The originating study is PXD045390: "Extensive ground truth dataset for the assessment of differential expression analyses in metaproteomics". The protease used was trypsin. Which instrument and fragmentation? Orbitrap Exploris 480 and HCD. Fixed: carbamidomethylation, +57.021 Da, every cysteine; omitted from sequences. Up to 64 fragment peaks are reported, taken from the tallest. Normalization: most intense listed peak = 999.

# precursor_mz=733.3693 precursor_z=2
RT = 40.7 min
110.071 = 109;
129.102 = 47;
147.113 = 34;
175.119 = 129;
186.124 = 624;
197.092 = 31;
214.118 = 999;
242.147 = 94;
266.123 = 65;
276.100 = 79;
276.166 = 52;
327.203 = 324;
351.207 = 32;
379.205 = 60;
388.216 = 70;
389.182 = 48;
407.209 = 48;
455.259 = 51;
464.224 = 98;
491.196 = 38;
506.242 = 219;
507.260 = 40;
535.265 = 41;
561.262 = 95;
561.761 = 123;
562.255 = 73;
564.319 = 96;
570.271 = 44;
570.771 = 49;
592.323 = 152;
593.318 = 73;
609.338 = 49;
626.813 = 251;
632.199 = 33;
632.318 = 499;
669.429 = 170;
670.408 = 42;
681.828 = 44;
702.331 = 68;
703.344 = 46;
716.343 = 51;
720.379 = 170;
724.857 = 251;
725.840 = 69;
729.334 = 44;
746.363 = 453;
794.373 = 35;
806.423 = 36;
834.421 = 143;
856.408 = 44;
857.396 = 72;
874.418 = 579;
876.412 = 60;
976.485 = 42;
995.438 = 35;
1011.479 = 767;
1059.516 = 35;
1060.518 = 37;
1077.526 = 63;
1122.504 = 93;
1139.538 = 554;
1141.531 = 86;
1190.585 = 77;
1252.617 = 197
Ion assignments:
| m/z | ion |
|---|---|
| 175.119 | y1 |
| 276.166 | y2 |
| 407.209 | y3 |
| 464.224 | y4 |
| 535.265 | y5 |
| 632.318 | y6 |
| 746.363 | y7 |
| 874.418 | y8 |
| 1011.479 | y9 |
| 506.242 | y9++ |
| 1139.538 | y10 |
| 570.271 | y10++ |
| 1252.617 | y11 |
| 626.813 | y11++ |
| 214.118 | b2 |
| 327.203 | b3 |
| 455.259 | b4 |
| 592.323 | b5 |
| 720.379 | b6 |
| 834.421 | b7 |
| 729.334 | y7-NH3 |
| 856.408 | y8-H2O |
| 857.396 | y8-NH3 |
| 1122.504 | y10-NH3 |
| 561.262 | y10-H2O++ |
| 561.761 | y10-NH3++ |
| 197.092 | b2-NH3 |
| 186.124 | a2 |
| 806.423 | a7 |
| 724.857 | parent-NH3++ |
| 242.147 | int(IQ) |
| 266.123 | int(QH) |
| 379.205 | int(IQH) |
| 110.071 | immonium H |
| 570.771 | y10++ M+1 |
Match: NVIQHQNPAGMTR
ID confidence: 99%
Formula: C60H100N22O19S
Precursor mass error: -1.0 ppm
Residues the ladder does not order: N1-V2